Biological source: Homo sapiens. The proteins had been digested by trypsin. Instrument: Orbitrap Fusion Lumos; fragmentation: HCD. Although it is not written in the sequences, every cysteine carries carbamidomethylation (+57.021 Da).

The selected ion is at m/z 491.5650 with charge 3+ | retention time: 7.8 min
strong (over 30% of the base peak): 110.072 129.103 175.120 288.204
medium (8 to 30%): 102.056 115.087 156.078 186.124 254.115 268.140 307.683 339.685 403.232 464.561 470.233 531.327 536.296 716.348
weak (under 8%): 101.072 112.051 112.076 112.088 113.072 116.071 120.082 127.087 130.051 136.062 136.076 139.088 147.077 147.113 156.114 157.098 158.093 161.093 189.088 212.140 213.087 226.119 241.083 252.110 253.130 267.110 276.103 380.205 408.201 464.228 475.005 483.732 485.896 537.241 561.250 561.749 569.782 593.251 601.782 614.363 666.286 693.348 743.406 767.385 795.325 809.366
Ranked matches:
* [+27.9949]-KNHEEEM[+15.9949]KDLR: 65%
* other: 35%
Neutral mass: 1471.673 Da
Ion assignments:
m/z 288.204: y_2
m/z 129.103: a_1
m/z 110.072: H immonium
m/z 175.120: y_1
m/z 403.232: y_3
m/z 470.233: parent-CH4SO³⁺
m/z 102.056: E immonium
m/z 531.327: y_4
m/z 339.685: y_5²⁺
m/z 254.115: b_2-NH3
m/z 307.683: y_5-CH4SO²⁺
m/z 795.325: b_6
m/z 408.201: b_3
m/z 569.782: y_9-CH4SO²⁺
m/z 112.088: R-NH3 immonium
m/z 253.130: b_2-H2O
m/z 157.098: b_1
m/z 267.110: int. HE
m/z 380.205: a_3
m/z 666.286: b_5
m/z 158.093: y_1-NH3
m/z 614.363: y_5-CH4SO
m/z 485.896: parent-NH3³⁺
m/z 537.241: b_4
m/z 593.251: b_9²⁺
m/z 601.782: y_9²⁺
m/z 252.110: int. NH
m/z 743.406: y_6-CH4SO